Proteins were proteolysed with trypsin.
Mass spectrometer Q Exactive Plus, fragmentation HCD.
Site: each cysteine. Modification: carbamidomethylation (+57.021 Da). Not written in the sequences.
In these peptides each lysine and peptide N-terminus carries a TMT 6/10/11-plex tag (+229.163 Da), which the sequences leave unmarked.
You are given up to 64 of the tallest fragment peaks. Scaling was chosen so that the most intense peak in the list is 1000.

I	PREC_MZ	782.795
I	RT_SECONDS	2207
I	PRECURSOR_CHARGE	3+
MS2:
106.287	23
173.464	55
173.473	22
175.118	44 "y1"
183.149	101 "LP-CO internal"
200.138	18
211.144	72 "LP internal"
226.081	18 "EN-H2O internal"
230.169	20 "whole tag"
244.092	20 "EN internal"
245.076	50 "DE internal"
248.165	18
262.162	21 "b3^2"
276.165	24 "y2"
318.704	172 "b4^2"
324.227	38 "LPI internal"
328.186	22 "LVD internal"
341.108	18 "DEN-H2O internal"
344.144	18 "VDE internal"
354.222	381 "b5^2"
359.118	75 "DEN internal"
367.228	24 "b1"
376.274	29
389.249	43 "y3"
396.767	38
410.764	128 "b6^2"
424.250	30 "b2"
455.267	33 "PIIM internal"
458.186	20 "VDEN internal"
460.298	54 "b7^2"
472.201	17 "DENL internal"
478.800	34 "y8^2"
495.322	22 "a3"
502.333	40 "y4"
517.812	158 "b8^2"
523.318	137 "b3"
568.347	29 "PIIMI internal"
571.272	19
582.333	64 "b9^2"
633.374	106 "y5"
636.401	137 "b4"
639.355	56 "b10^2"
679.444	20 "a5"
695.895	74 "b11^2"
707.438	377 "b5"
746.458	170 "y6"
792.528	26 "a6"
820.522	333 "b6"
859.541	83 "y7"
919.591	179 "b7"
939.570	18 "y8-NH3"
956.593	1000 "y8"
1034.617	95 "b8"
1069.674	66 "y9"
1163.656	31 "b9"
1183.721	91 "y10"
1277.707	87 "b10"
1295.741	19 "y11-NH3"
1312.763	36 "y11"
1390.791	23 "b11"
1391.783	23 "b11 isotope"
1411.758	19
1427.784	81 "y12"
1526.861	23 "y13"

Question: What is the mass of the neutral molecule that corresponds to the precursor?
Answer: It is 2345.363 Da, since (m/z − 1.00728) × 3 gives that value.

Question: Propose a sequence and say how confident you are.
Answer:
1. HGVLALVDENLPIIMILTR	almost certain

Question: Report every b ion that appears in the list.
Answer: b1, b2, b3, b4, b5, b6, b7, b8, b9, b10 and b11.